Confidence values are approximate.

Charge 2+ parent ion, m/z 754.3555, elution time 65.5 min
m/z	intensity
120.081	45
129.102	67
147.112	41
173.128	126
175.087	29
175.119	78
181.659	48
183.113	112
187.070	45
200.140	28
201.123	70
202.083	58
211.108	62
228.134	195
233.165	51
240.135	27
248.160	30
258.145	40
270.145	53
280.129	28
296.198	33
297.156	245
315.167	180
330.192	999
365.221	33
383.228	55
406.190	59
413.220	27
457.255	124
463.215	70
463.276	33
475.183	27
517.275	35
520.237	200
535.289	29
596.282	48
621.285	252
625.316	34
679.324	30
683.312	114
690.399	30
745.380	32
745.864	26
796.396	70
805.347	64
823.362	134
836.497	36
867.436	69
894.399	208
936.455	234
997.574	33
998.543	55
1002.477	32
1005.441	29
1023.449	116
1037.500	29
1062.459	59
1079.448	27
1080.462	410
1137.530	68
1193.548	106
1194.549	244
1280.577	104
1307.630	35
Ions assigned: y(1) +K 147.112, y(4) +GSD 406.190, y(5) +G 463.215, y(6) +G 520.237, y(7) +T 621.285, y(8) +W[+15.9949] 823.362, y(9) +A 894.399, y(10) +E 1023.449, y(11) +G 1080.462, y(12) +L 1193.548, y(13) +S 1280.577, b(2) +LN 228.134, b(3) +S 315.167, y(1)-H2O 129.102, y(8)-H2O 805.347, y(10)-H2O 1005.441, y(11)-H2O 1062.459, b(2)-NH3 211.108, b(3)-H2O 297.156, a(2) 200.140, int. SL-CO 173.128, int. SL-H2O 183.113, int. GE 187.070, int. SL 201.123, int. NS 202.083, int. SLG-H2O 240.135, int. SLG 258.145
Candidate: LNSLGEAW[+15.9949]TGGGSDK
P(correct): 0.90
Modifications: oxidation on W8
Chemical formula: C63H98N18O25
Matched intensity: 51%
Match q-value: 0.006
Precursor neutral mass: 1506.696 Da
Order taken from the database: L1-N2, G12-D14

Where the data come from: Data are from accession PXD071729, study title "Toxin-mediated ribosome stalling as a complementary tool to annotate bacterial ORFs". The specimen is from Mycobacterium tuberculosis H37Rv. For digestion, trypsin was used. These spectra were measured on Orbitrap Eclipse.